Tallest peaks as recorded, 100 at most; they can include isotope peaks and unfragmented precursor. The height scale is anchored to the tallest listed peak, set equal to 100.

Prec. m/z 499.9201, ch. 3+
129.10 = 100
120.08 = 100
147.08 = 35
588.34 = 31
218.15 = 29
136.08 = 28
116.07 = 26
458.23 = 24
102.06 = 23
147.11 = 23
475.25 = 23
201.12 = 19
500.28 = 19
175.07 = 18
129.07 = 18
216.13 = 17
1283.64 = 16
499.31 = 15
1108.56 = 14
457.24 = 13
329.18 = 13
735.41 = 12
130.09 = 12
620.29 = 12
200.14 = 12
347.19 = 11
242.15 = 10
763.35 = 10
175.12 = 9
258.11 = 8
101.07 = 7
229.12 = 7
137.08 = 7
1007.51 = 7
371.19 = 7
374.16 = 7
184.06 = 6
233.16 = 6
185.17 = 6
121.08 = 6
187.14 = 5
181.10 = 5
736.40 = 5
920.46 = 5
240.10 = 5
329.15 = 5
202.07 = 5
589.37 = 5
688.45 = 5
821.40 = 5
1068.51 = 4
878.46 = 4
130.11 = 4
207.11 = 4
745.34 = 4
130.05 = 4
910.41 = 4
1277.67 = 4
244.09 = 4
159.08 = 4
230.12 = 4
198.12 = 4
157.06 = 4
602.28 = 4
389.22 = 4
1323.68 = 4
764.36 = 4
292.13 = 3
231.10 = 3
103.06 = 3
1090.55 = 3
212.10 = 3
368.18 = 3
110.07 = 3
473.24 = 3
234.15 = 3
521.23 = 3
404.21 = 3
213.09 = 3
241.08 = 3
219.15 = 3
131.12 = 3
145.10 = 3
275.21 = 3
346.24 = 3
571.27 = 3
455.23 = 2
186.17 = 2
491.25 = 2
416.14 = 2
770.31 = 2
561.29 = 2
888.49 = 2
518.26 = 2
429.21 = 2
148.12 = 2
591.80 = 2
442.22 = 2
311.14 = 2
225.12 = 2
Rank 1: SSSKTEE[Methyl]FLQEAK, strong
PTMs: methylation on E7 | Chemical formula: C64H104N16O25 | Calculated monoisotopic mass: 1496.7359 Da | Precursor error: +1.7 ppm | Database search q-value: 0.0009 | From protein: 6-phosphogluconate dehydrogenase, NADP(+)-dependent, decarboxylating (gndA, P80859) | Residues: 35-47 | Taxon: Bacillus subtilis
Fragment assignments: y1-H2O 129.10, imm(F) 120.08, a2 147.08, y5 588.34, y2 218.15, y4-NH3 458.23, imm(E) 102.06, y1 147.11, y4 475.25, y2-NH3 201.12, b2 175.07, internal SK 216.13, y9 1108.56, y4-H2O 457.24, y3-H2O 329.18, y6 735.41, y1-NH3 130.09, b6 620.29, y2-H2O 200.14, y3 347.19, internal LQ 242.15, b7 763.35, internal QE 258.11, imm(Q) 101.07, y8 1007.51, internal LQE 371.19, internal TEE[Methyl] 374.16, imm(F) 13C 121.08, internal QE-H2O 240.10, internal QEA 329.15, y7 878.46, y1-H2O 13C 130.11, b7-H2O 745.34, b8 910.41, b3-H2O 244.09, internal QE-CO 230.12, internal SK-H2O 198.12, b2-H2O 157.06, b6-H2O 602.28, internal FLQ 389.22, y11 1323.68, internal TE 231.10, y9-H2O 1090.55, b5-H2O 473.24, internal TEE[Methyl]F 521.23, internal SSKT 404.21, internal TE-H2O 213.09, y2 13C 219.15, b5 491.25, y1 13C 148.12, internal QEA-H2O 311.14

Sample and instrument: Source species: Bacillus subtilis subsp. subtilis str. 168. Conditions of this sample: strain: 168. The peptides result from digestion with trypsin. Measurements were performed with Q Exactive as the instrument.